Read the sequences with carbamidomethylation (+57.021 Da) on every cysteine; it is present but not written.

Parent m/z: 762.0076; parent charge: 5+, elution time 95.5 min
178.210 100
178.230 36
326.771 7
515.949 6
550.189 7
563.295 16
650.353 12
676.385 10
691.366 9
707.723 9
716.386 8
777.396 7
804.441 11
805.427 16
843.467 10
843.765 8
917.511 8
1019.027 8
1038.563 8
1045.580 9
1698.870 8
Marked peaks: y5 (563.295) | y6 +L (676.385) | y7 +Q (804.441) | y8 +L (917.511) | y9 +Q (1045.580) | b22+++ (805.427) | y18-H2O++ (1038.563)
Possible peptides:
1) AFLHALLHSDNTAALHHLTVHNIAYQLQLMSAVR (0.60)
Precursor neutral mass: 3805.002 Da

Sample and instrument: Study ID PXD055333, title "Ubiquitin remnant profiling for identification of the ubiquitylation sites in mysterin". The sample analysed here came from Homo sapiens. Conditions of this sample: strain: HEK293T; material: cells; genotype: mysterin RING finger and RZ finger mutant (H4014N/H4509A) overexpression; extract: K-ε-GG ubiquitin remnant peptide enrichment. Peptides were generated by digestion with trypsin. The spectra come from Orbitrap Fusion Lumos, and fragmentation was by HCD.